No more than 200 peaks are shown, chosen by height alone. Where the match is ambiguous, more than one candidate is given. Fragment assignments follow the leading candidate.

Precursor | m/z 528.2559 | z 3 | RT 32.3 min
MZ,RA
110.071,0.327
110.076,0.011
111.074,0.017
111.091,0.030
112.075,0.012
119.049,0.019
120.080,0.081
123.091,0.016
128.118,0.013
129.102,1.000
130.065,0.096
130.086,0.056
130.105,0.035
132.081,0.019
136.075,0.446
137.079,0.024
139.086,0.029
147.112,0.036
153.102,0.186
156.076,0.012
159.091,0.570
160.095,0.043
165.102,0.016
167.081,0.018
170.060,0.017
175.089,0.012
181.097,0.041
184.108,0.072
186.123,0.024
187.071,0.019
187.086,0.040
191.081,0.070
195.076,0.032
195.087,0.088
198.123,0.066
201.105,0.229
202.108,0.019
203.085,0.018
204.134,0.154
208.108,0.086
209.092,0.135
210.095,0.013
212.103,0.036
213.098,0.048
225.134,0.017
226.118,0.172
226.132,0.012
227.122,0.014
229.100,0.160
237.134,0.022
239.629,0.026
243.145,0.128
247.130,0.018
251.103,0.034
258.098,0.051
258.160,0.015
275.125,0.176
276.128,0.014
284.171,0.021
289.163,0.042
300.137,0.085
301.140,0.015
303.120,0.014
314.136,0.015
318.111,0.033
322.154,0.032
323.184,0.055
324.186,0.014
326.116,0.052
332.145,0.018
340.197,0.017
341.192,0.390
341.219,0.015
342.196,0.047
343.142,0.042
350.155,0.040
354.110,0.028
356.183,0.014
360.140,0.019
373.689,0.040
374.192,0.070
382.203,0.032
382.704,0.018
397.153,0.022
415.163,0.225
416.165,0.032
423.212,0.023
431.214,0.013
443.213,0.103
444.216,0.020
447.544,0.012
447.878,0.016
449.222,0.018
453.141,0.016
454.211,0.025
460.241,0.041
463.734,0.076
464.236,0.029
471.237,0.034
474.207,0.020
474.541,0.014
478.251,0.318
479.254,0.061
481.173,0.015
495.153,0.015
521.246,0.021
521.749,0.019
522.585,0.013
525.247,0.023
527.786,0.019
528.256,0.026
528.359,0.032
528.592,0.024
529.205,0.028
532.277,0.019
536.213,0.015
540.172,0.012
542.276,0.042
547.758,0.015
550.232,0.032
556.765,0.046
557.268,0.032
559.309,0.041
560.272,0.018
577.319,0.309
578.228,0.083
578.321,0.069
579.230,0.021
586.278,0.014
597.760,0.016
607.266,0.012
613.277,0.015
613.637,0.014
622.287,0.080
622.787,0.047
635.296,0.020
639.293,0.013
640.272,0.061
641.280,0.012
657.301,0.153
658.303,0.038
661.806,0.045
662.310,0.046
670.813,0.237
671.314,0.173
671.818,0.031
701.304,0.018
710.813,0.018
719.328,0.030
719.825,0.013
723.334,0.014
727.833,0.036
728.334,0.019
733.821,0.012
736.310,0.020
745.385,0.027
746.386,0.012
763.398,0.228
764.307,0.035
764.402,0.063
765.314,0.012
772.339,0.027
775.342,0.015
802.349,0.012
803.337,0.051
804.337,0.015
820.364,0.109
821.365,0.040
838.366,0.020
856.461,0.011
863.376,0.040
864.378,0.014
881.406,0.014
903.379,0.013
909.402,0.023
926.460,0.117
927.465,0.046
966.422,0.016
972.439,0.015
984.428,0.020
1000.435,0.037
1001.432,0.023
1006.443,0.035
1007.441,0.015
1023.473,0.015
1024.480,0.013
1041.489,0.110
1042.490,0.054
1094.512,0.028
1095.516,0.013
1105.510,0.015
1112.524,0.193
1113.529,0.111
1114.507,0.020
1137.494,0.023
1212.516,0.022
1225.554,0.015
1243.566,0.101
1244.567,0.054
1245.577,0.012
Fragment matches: y1 +K 147.112, y2 +G 204.134, y3 +H 341.192, y4 +H 478.251, y4++ 239.629, y5 +V 577.319, y5++ 289.163, y6 +W 763.398, y6++ 382.203, y7 +Y 926.460, y7++ 463.734, y8 +D 1041.489, y8++ 521.246, y9 +A 1112.524, y9++ 556.765, y10 +M 1243.566, y10++ 622.287, y11++ +P 670.813, y11+++ 447.544, y12++ +N 727.833, b2 +KN 243.145, b3 +P 340.197, b4 +M 471.237, b5 +A 542.276, b6 +D 657.301, b7 +Y 820.364, b8 +W 1006.443, b9 +V 1105.510, y1-H2O 129.102, y1-NH3 130.086, y2-H2O 186.123, y3-H2O 323.184, y4-H2O 460.241, y6-NH3++ 373.689, y8-H2O 1023.473, y9-H2O 1094.512, y9-H2O++ 547.758, y11-H2O++ 661.806, y12-NH3++ 719.328, b2-H2O 225.134, b2-NH3 226.118, b4-NH3 454.211, b5-NH3 525.247, b6-H2O 639.293, b6-NH3 640.272, b7-H2O 802.349, b7-NH3 803.337, b10-NH3 1225.554, b10-NH3++ 613.277, parent-NH3+++ 522.585, parent+++ 528.256, internal MA-CO 175.089, internal NP-CO 184.108, internal AD 187.071, internal HG 195.087, internal PM-CO 201.105, internal MA 203.085, internal NP 212.103, internal PM 229.100, internal VH 237.134, internal HH-CO 247.130, internal HH 275.125, internal PMA 300.137, internal MAD 318.111, internal HHG 332.145, internal NPM 343.142, internal VHH 374.192, internal PMAD 415.163, internal WVH 423.212, internal VHHG 431.214, internal MADY 481.173, internal ADYW 536.213, internal WVHH 560.272, internal PMADY 578.228, internal YWVH 586.278, internal PMADYW 764.307, Imm-H 110.071, Imm-Y 136.075, Imm-W 159.091, Imm-H isotope 111.074, y1-H2O isotope 130.105, Imm-Y isotope 137.079, Imm-W isotope 160.095, internal PM-CO isotope 202.108, b2-NH3 isotope 227.122, internal HH isotope 276.128, internal PMA isotope 301.140, y3-H2O isotope 324.186, y3 isotope 342.196, y6++ isotope 382.704, internal PMAD isotope 416.165, y11+++ isotope 447.878, y7++ isotope 464.236, y4 isotope 479.254, y8++ isotope 521.749, parent+++ isotope 528.592, y9++ isotope 557.268, y5 isotope 578.321, internal PMADY isotope 579.230, y10++ isotope 622.787, b6-NH3 isotope 641.280, b6 isotope 658.303, y11-H2O++ isotope 662.310, y11++ isotope 671.314, y11++ 2nd isotope 671.818, y12-NH3++ isotope 719.825, y12++ isotope 728.334, y6 isotope 764.402, internal PMADYW isotope 765.314, b7-NH3 isotope 804.337, b7 isotope 821.365, y7 isotope 927.465, b8 isotope 1007.441, y8-H2O isotope 1024.480, y8 isotope 1042.490, y9-H2O isotope 1095.516, y9 isotope 1113.529, y10 isotope 1244.567, y10 2nd isotope 1245.577
Proposed peptide: KNPMADYWVHHGK, 99%
Modified residues: none | Precursor error: -3.3 ppm | Precursor neutral mass: 1581.746 Da | Stretches of unproven order: none

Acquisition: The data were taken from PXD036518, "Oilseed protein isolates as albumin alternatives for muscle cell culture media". Sample conditions: organism: Brassica napus; material: rapeseed protein isolate; extract: alkaline extraction, acid precipitation, soluble at pH 7.2, ultrafiltration 3 kDa. The proteins underwent trypsin digestion. The peptide ions were fragmented by HCD; the mass spectrometer was Orbitrap Exploris 480.